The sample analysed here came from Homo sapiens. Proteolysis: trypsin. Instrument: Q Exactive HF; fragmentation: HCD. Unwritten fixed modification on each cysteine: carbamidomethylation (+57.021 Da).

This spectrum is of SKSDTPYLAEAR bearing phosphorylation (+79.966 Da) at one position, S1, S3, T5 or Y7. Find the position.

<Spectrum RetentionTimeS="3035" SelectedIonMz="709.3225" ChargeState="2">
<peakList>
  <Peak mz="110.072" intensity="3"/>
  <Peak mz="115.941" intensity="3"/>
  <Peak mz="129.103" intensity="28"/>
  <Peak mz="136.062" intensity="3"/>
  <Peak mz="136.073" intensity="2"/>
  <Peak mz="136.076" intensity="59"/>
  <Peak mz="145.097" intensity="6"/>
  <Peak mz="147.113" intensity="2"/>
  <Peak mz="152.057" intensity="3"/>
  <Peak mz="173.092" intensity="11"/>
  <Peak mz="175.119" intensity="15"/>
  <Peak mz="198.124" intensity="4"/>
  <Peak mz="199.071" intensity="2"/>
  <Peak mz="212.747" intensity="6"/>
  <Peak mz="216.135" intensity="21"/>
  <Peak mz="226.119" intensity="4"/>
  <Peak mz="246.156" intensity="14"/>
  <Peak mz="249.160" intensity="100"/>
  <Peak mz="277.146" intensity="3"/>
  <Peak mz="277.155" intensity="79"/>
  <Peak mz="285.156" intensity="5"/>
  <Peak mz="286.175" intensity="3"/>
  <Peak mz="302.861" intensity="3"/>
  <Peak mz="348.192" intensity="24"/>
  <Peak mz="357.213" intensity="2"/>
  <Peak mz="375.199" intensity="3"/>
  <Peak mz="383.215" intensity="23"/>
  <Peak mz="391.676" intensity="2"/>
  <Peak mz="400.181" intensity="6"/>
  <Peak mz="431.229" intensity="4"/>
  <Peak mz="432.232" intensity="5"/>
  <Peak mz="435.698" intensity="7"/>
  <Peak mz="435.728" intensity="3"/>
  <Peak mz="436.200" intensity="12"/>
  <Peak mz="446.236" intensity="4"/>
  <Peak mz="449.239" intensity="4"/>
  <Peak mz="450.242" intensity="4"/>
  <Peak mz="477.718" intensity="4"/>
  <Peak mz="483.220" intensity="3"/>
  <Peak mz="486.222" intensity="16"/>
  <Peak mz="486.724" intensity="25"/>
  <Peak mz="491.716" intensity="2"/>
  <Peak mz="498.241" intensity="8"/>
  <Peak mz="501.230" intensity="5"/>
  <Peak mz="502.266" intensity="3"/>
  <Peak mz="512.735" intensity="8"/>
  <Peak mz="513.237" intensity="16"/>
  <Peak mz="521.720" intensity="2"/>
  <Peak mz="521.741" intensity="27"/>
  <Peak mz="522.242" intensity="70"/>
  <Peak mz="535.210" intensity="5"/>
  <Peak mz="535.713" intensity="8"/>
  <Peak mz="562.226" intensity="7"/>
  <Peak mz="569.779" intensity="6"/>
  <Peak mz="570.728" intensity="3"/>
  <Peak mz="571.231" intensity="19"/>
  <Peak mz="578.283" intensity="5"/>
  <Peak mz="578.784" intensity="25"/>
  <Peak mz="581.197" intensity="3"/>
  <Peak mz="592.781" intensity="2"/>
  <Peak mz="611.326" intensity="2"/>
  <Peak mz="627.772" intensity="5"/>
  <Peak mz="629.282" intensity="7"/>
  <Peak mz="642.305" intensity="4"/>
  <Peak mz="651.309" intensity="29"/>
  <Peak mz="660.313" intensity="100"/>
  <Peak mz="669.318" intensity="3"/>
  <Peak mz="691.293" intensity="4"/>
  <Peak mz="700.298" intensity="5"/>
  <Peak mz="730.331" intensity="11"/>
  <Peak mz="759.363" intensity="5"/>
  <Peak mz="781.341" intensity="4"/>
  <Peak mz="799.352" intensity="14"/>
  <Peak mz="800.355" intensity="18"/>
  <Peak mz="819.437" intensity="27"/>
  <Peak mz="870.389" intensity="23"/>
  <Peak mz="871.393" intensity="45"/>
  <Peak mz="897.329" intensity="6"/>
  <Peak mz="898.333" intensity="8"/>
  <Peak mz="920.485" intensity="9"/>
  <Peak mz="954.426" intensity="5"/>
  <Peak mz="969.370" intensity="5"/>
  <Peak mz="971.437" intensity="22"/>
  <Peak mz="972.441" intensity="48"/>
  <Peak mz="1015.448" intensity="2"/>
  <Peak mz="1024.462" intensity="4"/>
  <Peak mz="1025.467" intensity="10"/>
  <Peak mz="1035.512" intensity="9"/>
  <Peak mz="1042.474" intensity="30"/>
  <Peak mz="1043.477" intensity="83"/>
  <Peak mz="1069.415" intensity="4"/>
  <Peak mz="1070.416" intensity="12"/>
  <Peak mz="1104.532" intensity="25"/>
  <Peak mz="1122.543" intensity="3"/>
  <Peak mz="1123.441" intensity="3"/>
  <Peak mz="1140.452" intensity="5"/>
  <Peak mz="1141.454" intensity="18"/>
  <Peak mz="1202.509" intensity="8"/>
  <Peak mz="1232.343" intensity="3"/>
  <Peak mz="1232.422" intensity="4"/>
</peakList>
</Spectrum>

The modification is located at S3, i.e. SKS(ph)DTPYLAEAR. S3 fits b2 at 216.135 and y10 at 1202.509; the alternative, S1, fails to. y8 at 920.485 and y9 at 1035.512 can be explained by S3 but not by T5. There is a fit between y7 at 819.437, y8 at 920.485 and y9 at 1035.512 and S3, and none between y7 at 819.437, y8 at 920.485 and y9 at 1035.512 and Y7.

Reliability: probable
Peak labels: imm Y at 136.076, y7 at 819.437, y10-98 at 1104.532, b2 at 216.135, y1 at 175.119, y2 at 246.156, y8 at 920.485, y9 at 1035.512, y10 at 1202.509, b4-98 at 400.181, b3-98 at 285.156, b5-98 at 501.230, y4 at 446.236, b2-18 at 198.124, b5-18 at 581.197, y3 at 375.199